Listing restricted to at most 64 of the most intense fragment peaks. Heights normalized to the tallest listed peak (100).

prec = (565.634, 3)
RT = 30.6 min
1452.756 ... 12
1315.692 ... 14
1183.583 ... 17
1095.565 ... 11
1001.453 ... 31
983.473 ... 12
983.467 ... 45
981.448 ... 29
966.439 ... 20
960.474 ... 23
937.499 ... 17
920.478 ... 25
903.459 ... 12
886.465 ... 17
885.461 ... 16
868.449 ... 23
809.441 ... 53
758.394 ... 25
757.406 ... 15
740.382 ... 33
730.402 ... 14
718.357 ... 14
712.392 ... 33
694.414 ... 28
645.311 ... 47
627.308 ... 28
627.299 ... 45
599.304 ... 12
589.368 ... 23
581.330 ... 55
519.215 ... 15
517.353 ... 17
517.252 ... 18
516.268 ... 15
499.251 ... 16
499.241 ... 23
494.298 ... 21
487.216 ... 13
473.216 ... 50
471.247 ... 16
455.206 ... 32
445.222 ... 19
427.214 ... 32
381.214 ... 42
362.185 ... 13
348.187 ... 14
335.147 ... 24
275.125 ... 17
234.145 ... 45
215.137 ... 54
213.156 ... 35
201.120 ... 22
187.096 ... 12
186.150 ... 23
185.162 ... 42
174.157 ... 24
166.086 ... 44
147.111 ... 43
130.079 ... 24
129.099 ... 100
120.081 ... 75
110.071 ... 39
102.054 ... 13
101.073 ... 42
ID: EIHHQLQDLSLFSK, probability 0.99
Formula: C76H119N21O23 | Theoretical neutral mass: 1693.8788 Da | Share of listed intensity explained: 49% | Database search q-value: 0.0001 | Measured neutral mass: 1693.880 Da | Residues the ladder does not order: E1-I2
Ions assigned: y1 = 147.11; y2 = 234.15; y3 = 381.21; y4 = 494.30; y5 = 581.33; y6 = 694.41; y7 = 809.44; y8 = 937.50; y11 = 1315.69; y12 = 1452.76; b4 = 517.25; b5 = 645.31; b6 = 758.39; y8-NH3 = 920.48; b3-H2O = 362.19; b4-H2O = 499.24; b5-H2O = 627.30; b6-H2O = 740.38; b7-H2O = 868.45; b8-H2O = 983.47; b10-H2O = 1183.58; a1 = 102.05; a2 = 215.14; a6 = 730.40; internal HH = 275.13; internal IHHQ = 516.27; immonium H = 110.07; immonium F = 120.08

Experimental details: Protein digestion was performed with trypsin.